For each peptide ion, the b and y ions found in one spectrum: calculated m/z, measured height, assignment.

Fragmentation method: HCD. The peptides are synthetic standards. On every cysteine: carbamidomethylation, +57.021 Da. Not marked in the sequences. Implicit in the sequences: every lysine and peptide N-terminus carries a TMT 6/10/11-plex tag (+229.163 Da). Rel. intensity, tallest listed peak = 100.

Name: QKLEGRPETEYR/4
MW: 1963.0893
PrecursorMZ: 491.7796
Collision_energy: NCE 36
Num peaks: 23
175.119 53 y1
338.182 100 y2
358.247 21 b2++
390.917 33 b6+++
397.688 18 y6++
414.789 22 b3++
466.282 15 b8+++
467.225 11 y3
479.310 55 b4++
499.965 9 b9+++
504.249 53 y8++
507.821 22 b5++
536.297 12 y11+++
542.979 84 b10+++
568.273 33 y4
568.770 5 y9++
585.872 3 b6++
597.333 27 b11+++
625.312 12 y10++
697.315 15 y5
794.368 59 y6
803.941 4 y11++
813.964 5 b10++

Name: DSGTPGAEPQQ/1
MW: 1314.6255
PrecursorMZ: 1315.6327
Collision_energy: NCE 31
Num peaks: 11
345.197 5 b1
372.188 22 y3
432.229 4 b2
489.251 7 b3
590.298 37 b4
726.342 35 y7
744.373 11 b6
815.410 31 b7
944.452 100 b8
1041.505 3 b9
1169.564 13 b10

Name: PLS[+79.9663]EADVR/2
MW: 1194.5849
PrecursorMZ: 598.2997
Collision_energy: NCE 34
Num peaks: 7
175.119 10 y1
274.187 100 y2
389.214 1 y3
440.307 4 b2
460.251 3 y4
589.294 4 y5
922.412 6 b6

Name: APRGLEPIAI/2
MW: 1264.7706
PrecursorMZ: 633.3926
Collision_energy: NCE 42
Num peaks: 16
132.102 18 y1
203.139 17 y2
301.207 23 b1
362.737 11 b5++
427.258 77 b6++
475.785 100 b7++
532.327 33 b8++
554.361 10 b3
567.845 15 b9++
611.383 2 b4
724.467 4 b5
853.509 23 b6
950.562 4 b7
965.578 8 y9
1063.646 4 b8
1134.683 1 b9

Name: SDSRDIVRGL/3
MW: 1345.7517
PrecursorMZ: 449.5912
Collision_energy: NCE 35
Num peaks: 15
132.102 3 y1
189.123 4 y2
317.202 5 b1
338.185 3 b4++
345.224 4 y3
395.698 13 b5++
414.756 1 y7++
432.229 87 b2
444.293 13 y4
452.240 6 b6++
458.272 100 y8++
501.775 4 b7++
519.261 3 b3
557.377 8 y5
672.404 12 y6

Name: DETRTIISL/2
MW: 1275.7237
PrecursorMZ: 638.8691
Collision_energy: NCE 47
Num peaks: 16
132.102 33 y1
219.134 51 y2
332.218 4 y3
345.197 100 b1
366.198 73 b4++
416.722 39 b5++
473.264 20 b6++
474.240 92 b2
529.806 7 b7++
575.287 53 b3
702.451 5 y6
731.389 3 b4
803.499 24 y7
832.436 4 b5
932.541 21 y8
945.520 3 b6

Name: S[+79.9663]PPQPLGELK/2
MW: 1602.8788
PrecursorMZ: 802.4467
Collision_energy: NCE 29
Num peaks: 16
376.276 15 y1
397.169 100 b1
489.360 10 y2
555.840 1 y8++
604.366 46 y9++
618.402 2 y3
675.424 11 y4
719.333 8 b4
788.508 2 y5
885.561 30 y6
929.469 2 b6
1013.619 4 y7
1110.672 10 y8
1115.534 1 b8
1207.725 60 y9
1228.618 1 b9

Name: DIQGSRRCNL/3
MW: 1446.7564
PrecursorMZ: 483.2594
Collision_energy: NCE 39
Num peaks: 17
132.102 9 y1
246.145 2 y2
345.197 100 b1
359.693 2 y5++
403.208 1 y6++
406.175 1 y3
431.719 4 y7++
443.751 7 b6++
458.281 75 b2
495.749 36 y8++
521.801 4 b7++
552.291 36 y9++
562.277 5 y4
586.340 7 b3
601.817 6 b8++
643.361 3 b4
730.393 1 b5

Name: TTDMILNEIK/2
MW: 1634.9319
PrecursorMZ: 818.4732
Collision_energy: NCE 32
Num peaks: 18
331.218 23 b1
376.276 67 y1
432.266 10 b2
489.360 41 y2
547.292 100 b3
618.402 17 y3
678.333 40 b4
732.445 36 y4
791.417 53 b5
845.529 45 y5
904.501 33 b6
958.613 20 y6
1018.544 17 b7
1089.654 53 y7
1147.587 44 b8
1204.681 10 y8
1260.671 23 b9
1305.729 17 y9

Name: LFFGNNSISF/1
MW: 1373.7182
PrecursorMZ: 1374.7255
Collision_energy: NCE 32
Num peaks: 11
343.254 56 b1
490.323 78 b2
637.391 52 b3
694.413 31 b4
808.456 46 b5
885.410 2 y8
922.498 64 b6
1009.530 100 b7
1032.479 3 y9
1122.615 46 b8
1209.646 26 b9

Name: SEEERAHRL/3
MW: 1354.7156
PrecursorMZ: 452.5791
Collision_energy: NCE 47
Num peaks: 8
288.203 24 y2
317.202 51 b1
425.262 31 y3
430.719 45 b5++
446.245 100 b2
496.299 37 y4
575.287 66 b3
704.330 18 b4

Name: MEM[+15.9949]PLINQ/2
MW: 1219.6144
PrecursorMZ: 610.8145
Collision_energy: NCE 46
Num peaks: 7
147.076 14 y1
261.119 9 y2
361.211 31 b1
490.253 100 b2
637.289 78 b3
734.341 3 b4
847.426 3 b5

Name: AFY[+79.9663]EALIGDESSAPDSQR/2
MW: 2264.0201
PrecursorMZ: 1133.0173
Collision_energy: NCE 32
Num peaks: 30
175.119 22 y1
301.207 48 b1
303.178 6 y2
390.210 100 y3
448.276 26 b2
505.237 4 y4
602.289 42 y5
673.326 14 y6
691.305 15 b3
760.358 9 y7
820.348 32 b4
847.390 29 y8
891.385 37 b5
976.433 66 y9
1004.469 59 b6
1091.460 9 y10
1117.553 55 b7
1148.481 65 y11
1174.575 6 b8
1261.566 29 y12
1289.602 32 b9
1374.650 14 y13
1418.644 10 b10
1445.687 14 y14
1505.676 2 b11
1574.729 9 y15
1663.745 4 b13
1817.759 4 y16
1875.825 8 b15
1964.827 7 y17

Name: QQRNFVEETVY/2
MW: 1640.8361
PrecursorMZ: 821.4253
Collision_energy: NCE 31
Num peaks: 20
182.081 6 y1
281.150 6 y2
358.229 4 b1
452.254 5 b5++
486.287 2 b2
501.788 9 b6++
566.309 29 b7++
630.830 67 b8++
642.388 2 b3
681.354 100 b9++
730.888 39 b10++
756.431 2 b4
903.500 4 b5
1002.568 6 b6
1131.611 9 b7
1156.563 1 y9
1260.653 11 b8
1284.622 4 y10
1361.701 10 b9
1460.770 1 b10